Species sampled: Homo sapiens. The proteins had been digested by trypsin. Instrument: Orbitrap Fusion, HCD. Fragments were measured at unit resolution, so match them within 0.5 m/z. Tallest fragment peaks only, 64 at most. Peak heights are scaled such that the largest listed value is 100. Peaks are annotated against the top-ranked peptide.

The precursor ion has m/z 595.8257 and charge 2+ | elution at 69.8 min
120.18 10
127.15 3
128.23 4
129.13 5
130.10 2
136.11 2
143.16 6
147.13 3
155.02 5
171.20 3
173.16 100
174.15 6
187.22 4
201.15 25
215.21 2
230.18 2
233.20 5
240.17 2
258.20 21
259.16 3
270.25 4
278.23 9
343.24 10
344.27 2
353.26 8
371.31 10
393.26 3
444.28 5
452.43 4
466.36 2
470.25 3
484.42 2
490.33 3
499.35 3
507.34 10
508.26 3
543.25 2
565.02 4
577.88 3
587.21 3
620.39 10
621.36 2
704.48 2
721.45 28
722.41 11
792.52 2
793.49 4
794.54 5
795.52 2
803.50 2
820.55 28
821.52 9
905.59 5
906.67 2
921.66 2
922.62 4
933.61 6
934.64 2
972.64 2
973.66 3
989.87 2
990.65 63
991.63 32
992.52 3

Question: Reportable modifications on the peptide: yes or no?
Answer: Negative.

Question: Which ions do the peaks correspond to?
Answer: y1 +K = 147.13, y2 +M = 278.23, y3 +D = 393.26, y4 +N = 507.34, y5 +L = 620.39, y6 +T = 721.45, y7 +V = 820.55, y8 +L = 933.61, y9 +G = 990.65, b2 +TV = 201.15, b3 +G = 258.20, b4 +L = 371.31, y4-NH3 = 490.33, y6-NH3 = 704.48, y7-NH3 = 803.50, y9-H2O = 972.64, y9-NH3 = 973.66, b3-H2O = 240.17, b4-H2O = 353.26, b5-H2O = 452.43, a2 = 173.16, a3 = 230.18, a4 = 343.24, y4 iso1 = 508.26, y5 iso1 = 621.36, y6 iso1 = 722.41, y7 iso1 = 821.52, y8 iso1 = 934.64, y9 iso1 = 991.63

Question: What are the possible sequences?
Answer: TVGLVTLNDMK (prob. 99%)

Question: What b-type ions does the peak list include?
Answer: b2, b3 and b4.